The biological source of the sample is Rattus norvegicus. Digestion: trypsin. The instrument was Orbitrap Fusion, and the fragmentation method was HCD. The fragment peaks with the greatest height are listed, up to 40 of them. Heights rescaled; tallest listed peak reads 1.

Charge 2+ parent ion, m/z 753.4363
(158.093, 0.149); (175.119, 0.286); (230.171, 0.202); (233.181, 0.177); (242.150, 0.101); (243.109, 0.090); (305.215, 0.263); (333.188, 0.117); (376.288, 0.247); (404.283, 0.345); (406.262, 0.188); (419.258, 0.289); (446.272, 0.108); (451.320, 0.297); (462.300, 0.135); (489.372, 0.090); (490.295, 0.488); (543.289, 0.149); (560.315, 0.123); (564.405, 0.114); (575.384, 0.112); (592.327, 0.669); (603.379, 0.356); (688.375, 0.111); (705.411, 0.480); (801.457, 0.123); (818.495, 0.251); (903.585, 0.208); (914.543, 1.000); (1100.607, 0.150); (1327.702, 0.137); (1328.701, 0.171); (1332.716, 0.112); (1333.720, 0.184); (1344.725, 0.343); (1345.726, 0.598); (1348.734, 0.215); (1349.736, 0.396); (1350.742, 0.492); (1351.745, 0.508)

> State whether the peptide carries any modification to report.
Yes. Mods: a TMTpro tag on the N-terminus.

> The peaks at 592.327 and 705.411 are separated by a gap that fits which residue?
The peaks are 113.084 apart, matching leucine or isoleucine (L/I) with residue mass 113.084.

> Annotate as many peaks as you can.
{"175.119": "y(1)", "333.188": "y(3)", "446.272": "y(4)", "560.315": "y(5)", "688.375": "y(6)", "801.457": "y(7)", "914.543": "y(8)", "1100.607": "y(10)", "406.262": "b(1)", "592.327": "b(3)", "705.411": "b(4)", "818.495": "b(5)", "158.093": "y(1)-NH3", "543.289": "y(5)-NH3", "305.215": "tag ion"}

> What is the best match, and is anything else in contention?
* [TMTpro]-TADILQNLTGR (secure)

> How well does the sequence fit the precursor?
The mass error is +3.1 ppm, as the calculated m/z is 753.4340.